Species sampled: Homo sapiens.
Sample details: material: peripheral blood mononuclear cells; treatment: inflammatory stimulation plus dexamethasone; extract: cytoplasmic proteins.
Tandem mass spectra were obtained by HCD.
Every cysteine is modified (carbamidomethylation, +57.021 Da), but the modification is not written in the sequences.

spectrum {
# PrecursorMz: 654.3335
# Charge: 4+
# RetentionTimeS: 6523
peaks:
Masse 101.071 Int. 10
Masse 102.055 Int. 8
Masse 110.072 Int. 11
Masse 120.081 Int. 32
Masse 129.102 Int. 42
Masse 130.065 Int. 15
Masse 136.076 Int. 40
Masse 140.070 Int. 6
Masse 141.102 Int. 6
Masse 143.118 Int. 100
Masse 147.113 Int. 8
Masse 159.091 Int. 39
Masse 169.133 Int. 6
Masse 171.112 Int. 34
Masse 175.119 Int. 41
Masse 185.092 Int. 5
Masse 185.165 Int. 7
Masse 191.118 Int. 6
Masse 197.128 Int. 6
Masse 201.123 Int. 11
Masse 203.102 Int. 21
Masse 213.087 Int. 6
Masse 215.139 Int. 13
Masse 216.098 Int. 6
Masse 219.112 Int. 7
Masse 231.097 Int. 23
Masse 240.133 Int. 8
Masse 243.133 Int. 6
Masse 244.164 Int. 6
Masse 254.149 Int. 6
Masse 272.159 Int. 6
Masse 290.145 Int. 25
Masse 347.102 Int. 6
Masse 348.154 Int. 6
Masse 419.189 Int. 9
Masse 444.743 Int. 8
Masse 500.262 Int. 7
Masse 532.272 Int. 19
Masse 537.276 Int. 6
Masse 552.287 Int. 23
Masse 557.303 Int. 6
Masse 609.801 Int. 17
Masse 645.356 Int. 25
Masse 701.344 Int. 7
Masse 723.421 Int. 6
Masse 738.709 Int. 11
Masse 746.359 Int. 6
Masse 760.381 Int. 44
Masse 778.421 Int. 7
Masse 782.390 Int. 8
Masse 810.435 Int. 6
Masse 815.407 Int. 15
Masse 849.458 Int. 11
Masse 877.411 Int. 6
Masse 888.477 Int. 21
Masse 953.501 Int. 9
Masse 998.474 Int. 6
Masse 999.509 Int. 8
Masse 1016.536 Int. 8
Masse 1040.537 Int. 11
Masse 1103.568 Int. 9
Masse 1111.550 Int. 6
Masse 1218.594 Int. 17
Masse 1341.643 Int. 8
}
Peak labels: y(1) +R (175.119), y(2) +D (290.145), y(3) +E (419.189), y(4) +L (532.272), y(5) +I (645.356), y(6) +D (760.381), y(7) +K (888.477), y(7)++ (444.743), y(8) +Q (1016.536), y(9) +S (1103.568), y(9)++ (552.287), y(10) +N[Deamidated] (1218.594), y(10)++ (609.801), y(12)++ +SW (746.359), y(19)+++ (738.709), y(21)+++ +TE (815.407), b(2) +AV (171.112), b(3) +T (272.159), y(8)-NH3 (999.509), y(8)-NH3++ (500.262), b(3)-H2O (254.149), a(2) (143.118), a(3) (244.164), PV-CO internal (169.133), PV internal (197.128), VT internal (201.123), TE-CO internal (203.102), TE-H2O internal (213.087), EL-CO internal (215.139), SQ internal (216.098), TE internal (231.097), EL internal (243.133), imm Q (101.071), imm E (102.055), imm W (159.091)
Proposed peptide: AVTELGRPVAESWN[Deamidated]SQKDILEDR, probability 99%
Monoisotopic mass: 2613.3035 Da; Matched intensity: 67%; Bond coverage: 14 of 22; Residues whose order the peaks leave open: A1-V2, L5-E11, S12-W13